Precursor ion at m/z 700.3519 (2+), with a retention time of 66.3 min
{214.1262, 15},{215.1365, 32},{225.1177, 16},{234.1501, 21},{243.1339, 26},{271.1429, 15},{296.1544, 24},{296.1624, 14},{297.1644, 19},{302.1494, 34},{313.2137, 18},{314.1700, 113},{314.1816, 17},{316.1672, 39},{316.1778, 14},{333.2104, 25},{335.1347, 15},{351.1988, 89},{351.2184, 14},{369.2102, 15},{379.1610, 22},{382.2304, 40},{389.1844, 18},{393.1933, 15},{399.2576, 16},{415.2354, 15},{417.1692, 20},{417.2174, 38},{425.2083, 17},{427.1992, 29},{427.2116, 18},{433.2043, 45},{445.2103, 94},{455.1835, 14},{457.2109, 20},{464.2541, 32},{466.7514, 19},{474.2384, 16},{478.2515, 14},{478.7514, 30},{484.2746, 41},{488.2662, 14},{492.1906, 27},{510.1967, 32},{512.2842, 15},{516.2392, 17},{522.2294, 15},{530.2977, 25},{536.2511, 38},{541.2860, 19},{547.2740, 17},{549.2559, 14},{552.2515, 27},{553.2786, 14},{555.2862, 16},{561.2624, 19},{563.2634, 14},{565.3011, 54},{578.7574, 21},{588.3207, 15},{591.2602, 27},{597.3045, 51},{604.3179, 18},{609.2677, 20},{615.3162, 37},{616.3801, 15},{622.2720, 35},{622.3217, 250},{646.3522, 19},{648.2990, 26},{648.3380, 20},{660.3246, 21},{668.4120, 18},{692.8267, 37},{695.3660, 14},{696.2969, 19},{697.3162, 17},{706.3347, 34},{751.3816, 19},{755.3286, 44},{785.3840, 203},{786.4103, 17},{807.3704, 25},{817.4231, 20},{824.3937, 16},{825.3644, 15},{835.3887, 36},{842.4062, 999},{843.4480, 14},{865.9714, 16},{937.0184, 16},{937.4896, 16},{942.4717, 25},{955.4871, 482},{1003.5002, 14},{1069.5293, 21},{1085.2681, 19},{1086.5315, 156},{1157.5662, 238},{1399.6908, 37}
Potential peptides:
1) ELAMLGYGTMVSK - possible, 50%
2) EIAMLGYGTMVSK - possible, 50%
The I/L forms fit the peaks equally well.
Peak assignments, assuming the first: a2 215.14, b2 243.13, b3-H2O 296.16, b3 314.17, int. LAM 316.17, y3 333.21, int. GYGT 379.16, int. GTMV 389.18, y7²⁺ 393.19, a4 417.22, b4-H2O 427.20, b4 445.21, y4 464.25, y9²⁺ 478.25, y5 565.30, b6-H2O 597.30, y6-H2O 604.32, b6 615.32, y6 622.32, y7 785.38, y8-H2O 824.39, y8 842.41, y9-H2O 937.49, y9 955.49, y10 1086.53, y11 1157.57, p 1399.69

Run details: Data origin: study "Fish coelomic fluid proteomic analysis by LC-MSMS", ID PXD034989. Proteolysis was carried out with trypsin. The instrument used was timsTOF Pro.